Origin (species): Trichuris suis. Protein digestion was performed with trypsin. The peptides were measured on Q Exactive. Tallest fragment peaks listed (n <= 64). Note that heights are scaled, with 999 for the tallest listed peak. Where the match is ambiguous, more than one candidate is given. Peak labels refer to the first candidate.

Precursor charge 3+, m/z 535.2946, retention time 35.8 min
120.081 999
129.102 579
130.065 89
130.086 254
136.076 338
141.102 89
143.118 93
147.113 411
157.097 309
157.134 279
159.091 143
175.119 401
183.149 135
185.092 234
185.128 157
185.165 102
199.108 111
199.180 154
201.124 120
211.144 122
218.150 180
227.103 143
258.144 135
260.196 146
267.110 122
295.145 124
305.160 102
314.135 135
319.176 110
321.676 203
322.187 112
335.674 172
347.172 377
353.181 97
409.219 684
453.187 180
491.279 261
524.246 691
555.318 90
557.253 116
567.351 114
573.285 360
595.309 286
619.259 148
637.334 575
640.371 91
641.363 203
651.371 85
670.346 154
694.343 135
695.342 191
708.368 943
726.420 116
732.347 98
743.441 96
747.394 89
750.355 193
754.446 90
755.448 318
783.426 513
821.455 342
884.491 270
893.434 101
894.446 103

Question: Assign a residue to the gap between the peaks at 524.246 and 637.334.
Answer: Subtraction gives 113.088, which matches the residue mass of leucine or isoleucine (L/I) (113.084).

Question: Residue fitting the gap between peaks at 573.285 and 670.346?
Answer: Between the peaks lies a gap of 97.061, matching proline (P), for which the residue mass is 97.053.

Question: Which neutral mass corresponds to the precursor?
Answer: From (m/z − 1.00728) × 3 we get 1602.862 Da.

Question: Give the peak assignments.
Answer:
175.119 → y1
322.187 → y2
409.219 → y3
524.246 → y4
637.334 → y5
708.368 → y6
821.455 → y7
573.285 → b5
670.346 → b6
335.674 → b6^2
783.426 → b7
305.160 → y2-NH3
157.134 → internal LA-CO
183.149 → internal LP-CO
185.128 → internal LA
211.144 → internal LP
258.144 → internal EK
120.081 → Imm-F

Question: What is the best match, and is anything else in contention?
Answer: SEKDLPLLAIDSFR - secure, 99%

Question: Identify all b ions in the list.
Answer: b5, b6 and b7.

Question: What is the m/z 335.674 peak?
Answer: You are looking at b6^2 at m/z 335.674, which corresponds to the first 6 residues (SEKDLP), charge 2+.